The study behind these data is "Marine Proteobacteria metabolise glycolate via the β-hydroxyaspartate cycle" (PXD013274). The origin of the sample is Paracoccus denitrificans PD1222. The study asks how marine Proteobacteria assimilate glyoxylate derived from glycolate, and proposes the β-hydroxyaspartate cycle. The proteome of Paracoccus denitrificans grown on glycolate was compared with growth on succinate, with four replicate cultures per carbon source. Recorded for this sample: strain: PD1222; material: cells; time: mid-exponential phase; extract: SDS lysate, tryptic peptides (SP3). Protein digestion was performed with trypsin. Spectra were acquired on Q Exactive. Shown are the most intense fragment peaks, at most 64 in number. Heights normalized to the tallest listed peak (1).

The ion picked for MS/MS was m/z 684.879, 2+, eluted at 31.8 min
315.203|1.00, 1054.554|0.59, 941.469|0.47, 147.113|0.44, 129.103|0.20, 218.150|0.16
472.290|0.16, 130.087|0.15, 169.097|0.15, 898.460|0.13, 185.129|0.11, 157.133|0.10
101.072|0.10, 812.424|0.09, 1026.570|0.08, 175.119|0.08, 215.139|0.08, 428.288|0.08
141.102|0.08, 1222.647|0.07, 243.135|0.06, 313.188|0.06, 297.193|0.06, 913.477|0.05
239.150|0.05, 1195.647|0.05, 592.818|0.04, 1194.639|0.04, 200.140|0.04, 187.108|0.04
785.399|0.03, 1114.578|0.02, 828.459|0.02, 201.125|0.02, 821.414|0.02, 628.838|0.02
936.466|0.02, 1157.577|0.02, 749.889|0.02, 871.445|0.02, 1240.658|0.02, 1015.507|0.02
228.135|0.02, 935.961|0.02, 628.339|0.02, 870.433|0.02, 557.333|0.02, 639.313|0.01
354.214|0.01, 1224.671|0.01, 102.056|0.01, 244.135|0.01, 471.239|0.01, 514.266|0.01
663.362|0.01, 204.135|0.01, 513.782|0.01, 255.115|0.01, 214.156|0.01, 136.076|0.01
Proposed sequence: LAQIDRDEIPAK, 0.99
Modifications: none | Elemental formula: C59H101N17O20 | Calculated mass: 1367.7409 Da | Bonds covered: 9 of 11 | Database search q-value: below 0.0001 | Observed mass: 1367.743 Da | Order not fixed by the main ion series: I4-D5, R6-D7
Assigned peaks:
101.07 → Imm-Q
102.06 → Imm-E
129.10 → y1-H2O
130.09 → y1-NH3
141.10 → internal PA-CO
147.11 → y1
157.13 → a2
169.10 → internal PA
185.13 → b2
200.14 → y2-H2O
201.13 → y2-NH3
215.14 → internal EI-CO
218.15 → y2
243.14 → internal EI
297.19 → y3-H2O
313.19 → b3
315.20 → y3
428.29 → y4
471.24 → b8^2
514.27 → internal RDEI
557.33 → y5
592.82 → y10^2
628.34 → y11^2
628.84 → y11^2+i
812.42 → b7
828.46 → y7
913.48 → a8
941.47 → b8
1054.55 → b9
1222.65 → b11